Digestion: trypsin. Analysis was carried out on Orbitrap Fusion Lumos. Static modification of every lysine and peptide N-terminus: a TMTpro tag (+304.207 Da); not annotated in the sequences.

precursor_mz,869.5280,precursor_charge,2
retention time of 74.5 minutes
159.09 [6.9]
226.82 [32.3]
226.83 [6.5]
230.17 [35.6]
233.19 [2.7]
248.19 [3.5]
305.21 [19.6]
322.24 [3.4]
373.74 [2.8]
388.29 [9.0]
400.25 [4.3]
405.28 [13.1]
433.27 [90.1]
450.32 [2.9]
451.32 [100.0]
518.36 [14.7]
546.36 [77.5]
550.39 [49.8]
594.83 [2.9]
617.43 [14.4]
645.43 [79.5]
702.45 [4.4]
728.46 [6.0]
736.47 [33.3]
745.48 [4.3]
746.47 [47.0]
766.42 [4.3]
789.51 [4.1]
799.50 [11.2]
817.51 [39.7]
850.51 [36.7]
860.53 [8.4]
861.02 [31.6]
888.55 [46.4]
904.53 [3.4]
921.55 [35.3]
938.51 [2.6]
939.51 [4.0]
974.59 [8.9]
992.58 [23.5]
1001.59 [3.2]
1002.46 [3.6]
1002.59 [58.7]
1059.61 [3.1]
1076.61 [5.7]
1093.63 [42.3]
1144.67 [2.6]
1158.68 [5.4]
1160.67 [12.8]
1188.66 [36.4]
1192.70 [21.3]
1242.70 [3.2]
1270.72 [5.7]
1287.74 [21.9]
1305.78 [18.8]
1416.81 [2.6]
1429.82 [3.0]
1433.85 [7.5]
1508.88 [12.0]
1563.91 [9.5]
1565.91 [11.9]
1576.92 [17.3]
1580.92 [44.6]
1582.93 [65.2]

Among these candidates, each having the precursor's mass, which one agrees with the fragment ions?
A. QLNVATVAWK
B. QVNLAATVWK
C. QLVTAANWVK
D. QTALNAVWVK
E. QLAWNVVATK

Answer: C (QLVTAANWVK).

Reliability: 0.99
Peak identities: 451.32 (y1), 550.39 (y2), 736.47 (y3), 850.51 (y4), 921.55 (y5), 992.58 (y6), 1093.63 (y7), 1192.70 (y8), 1305.78 (y9), 433.27 (b1), 546.36 (b2), 645.43 (b3), 746.47 (b4), 817.51 (b5), 888.55 (b6), 1002.59 (b7), 1188.66 (b8), 1287.74 (b9), 904.53 (y5-NH3), 1076.61 (y7-NH3), 728.46 (b4-H2O), 799.50 (b5-H2O), 1270.72 (b9-NH3), 405.28 (a1), 518.36 (a2), 617.43 (a3), 789.51 (a5), 974.59 (a7), 1160.67 (a8), 860.53 (parent-H2O^2+), 861.02 (parent-NH3^2+), 159.09 (imm. W), 305.21 (tag ion)